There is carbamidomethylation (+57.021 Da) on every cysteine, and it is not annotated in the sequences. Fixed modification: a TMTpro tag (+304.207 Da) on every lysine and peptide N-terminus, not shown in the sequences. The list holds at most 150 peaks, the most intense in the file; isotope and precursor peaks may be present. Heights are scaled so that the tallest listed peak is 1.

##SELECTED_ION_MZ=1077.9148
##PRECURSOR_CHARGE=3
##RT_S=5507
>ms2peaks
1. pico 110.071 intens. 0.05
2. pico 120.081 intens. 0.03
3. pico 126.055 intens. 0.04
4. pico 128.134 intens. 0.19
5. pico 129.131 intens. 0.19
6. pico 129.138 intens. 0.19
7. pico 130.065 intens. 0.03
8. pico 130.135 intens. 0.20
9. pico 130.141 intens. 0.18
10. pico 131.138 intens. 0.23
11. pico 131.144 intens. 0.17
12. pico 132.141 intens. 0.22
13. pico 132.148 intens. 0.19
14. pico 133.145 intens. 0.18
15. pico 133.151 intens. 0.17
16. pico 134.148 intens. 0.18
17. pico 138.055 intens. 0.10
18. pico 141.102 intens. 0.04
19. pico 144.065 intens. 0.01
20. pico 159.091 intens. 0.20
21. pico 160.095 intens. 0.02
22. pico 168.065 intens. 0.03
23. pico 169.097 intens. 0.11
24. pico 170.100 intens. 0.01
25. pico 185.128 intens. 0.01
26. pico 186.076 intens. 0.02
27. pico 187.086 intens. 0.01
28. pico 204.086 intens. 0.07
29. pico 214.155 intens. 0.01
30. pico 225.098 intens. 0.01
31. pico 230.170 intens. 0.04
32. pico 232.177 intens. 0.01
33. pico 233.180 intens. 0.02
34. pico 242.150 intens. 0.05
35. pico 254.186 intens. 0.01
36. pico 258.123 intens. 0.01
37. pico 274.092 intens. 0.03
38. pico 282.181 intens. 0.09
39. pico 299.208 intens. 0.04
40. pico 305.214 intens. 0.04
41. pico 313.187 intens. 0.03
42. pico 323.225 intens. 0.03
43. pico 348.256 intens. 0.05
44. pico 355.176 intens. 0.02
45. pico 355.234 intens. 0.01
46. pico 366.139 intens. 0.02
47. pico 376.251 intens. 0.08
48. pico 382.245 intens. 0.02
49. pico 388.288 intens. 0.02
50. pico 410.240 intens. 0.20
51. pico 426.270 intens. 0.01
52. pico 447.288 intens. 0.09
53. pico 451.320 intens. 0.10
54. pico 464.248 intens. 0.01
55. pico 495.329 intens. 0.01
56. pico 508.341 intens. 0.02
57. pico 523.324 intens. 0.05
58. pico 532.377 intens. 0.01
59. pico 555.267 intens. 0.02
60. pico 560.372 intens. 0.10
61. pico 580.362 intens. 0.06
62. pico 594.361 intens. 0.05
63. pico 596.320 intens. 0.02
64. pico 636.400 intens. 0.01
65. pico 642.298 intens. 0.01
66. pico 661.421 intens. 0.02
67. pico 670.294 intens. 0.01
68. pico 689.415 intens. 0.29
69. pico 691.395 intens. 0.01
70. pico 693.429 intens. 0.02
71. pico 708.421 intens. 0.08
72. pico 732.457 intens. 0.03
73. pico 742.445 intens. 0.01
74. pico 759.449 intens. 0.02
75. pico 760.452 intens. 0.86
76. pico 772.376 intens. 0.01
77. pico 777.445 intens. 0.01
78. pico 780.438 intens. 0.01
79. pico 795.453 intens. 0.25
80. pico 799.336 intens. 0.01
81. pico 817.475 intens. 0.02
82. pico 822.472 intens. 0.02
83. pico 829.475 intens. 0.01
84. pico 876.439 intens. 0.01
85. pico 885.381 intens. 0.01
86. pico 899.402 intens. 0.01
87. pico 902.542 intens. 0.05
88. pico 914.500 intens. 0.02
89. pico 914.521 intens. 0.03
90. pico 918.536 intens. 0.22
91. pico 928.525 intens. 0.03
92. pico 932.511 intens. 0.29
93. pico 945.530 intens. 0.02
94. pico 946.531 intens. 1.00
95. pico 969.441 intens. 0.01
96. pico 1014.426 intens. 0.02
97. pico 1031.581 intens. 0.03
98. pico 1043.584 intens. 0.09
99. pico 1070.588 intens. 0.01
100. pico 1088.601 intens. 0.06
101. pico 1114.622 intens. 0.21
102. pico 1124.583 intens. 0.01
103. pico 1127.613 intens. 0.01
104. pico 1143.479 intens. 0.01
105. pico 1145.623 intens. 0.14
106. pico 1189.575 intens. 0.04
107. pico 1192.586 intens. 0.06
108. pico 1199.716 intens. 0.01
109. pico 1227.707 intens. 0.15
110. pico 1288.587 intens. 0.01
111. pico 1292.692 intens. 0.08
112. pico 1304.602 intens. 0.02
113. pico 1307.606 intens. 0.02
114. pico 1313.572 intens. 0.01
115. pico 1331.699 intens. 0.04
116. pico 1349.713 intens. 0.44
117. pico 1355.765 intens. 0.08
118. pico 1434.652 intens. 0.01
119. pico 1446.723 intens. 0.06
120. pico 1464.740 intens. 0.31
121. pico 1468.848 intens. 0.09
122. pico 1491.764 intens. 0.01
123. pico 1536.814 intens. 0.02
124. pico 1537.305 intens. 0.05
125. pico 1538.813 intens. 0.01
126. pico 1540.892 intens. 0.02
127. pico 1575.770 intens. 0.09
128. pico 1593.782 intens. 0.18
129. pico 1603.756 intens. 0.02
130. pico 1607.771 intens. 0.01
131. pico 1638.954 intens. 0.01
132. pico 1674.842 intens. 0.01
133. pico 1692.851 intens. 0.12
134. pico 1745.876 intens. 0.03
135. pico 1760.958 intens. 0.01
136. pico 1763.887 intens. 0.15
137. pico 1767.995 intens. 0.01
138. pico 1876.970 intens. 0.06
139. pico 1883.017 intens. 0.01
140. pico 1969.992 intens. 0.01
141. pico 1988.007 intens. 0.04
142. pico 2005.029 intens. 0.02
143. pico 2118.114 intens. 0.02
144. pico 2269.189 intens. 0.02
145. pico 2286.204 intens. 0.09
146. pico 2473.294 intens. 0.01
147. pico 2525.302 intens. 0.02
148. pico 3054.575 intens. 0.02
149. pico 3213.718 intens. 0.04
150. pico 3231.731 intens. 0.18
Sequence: AALEAWPALQIAVEN[Deamidated]GFGGVHSQEK (confidence 99%)
Theoretical neutral mass: 3230.7221 Da
Mass error: +0.1 ppm
Share of listed intensity explained: 88%
Fragment ions: 451.320: y1 +K | 580.362: y2 +E | 708.421: y3 +Q | 795.453: y4 +S | 932.511: y5 +H | 1031.581: y6 +V | 1088.601: y7 +G | 1145.623: y8 +G | 1292.692: y9 +F | 1349.713: y10 +G | 1464.740: y11 +N[Deamidated] | 1593.782: y12 +E | 1692.851: y13 +V | 1763.887: y14 +A | 1876.970: y15 +I | 2005.029: y16 +Q | 2118.114: y17 +L | 2286.204: y19 +PA | 376.251: b1 +A | 447.288: b2 +A | 560.372: b3 +L | 689.415: b4 +E | 760.452: b5 +A | 946.531: b6 +W | 1043.584: b7 +P | 1114.622: b8 +A | 1227.707: b9 +L | 1355.765: b10 +Q | 1468.848: b11 +I | 1638.954: b13 +AV | 1767.995: b14 +E | 1883.017: b15 +N[Deamidated] | 691.395: y3-NH3 | 777.445: y4-H2O | 914.500: y5-H2O | 1070.588: y7-H2O | 1127.613: y8-H2O | 1331.699: y10-H2O | 1446.723: y11-H2O | 1575.770: y12-H2O | 1674.842: y13-H2O | 1745.876: y14-H2O | 1988.007: y16-NH3 | 2269.189: y19-NH3 | 2525.302: y21-H2O | 742.445: b5-H2O | 928.525: b6-H2O | 348.256: a1 | 532.377: a3 | 661.421: a4 | 732.457: a5 | 918.536: a6 | 1199.716: a9 | 3231.731: prec | 141.102: int PA-CO | 169.097: int PA | 185.128: int AL | 214.155: int LQ-CO | 225.098: int HS | 242.150: int LQ | 258.123: int AW | 282.181: int PAL | 313.187: int ALQ | 355.176: int AWP | 355.234: int LQI | 410.240: int PALQ | 426.270: int ALQI | 523.324: int PALQI | 594.361: int PALQIA | 110.071: imm(H) | 120.081: imm(F) | 159.091: imm(W) | 305.214: whole tag | 128.134: tag reporter | 129.131: tag reporter | 129.138: tag reporter | 130.135: tag reporter | 130.141: tag reporter | 131.138: tag reporter | 131.144: tag reporter | 132.141: tag reporter | 132.148: tag reporter | 133.145: tag reporter | 133.151: tag reporter | 134.148: tag reporter | 160.095: imm(W) 13C | 170.100: int PA 13C

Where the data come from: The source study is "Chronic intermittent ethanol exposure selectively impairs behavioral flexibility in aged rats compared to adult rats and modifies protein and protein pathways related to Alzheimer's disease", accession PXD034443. Sampled organism(s): Rattus norvegicus. Sample conditions: material: hippocampus; time: aged (70 weeks old at start); tmt mix: ethanol gavage and water gavage rats; fraction: 17. Enzyme: trypsin. Tandem mass spectra were obtained on Q Exactive HF.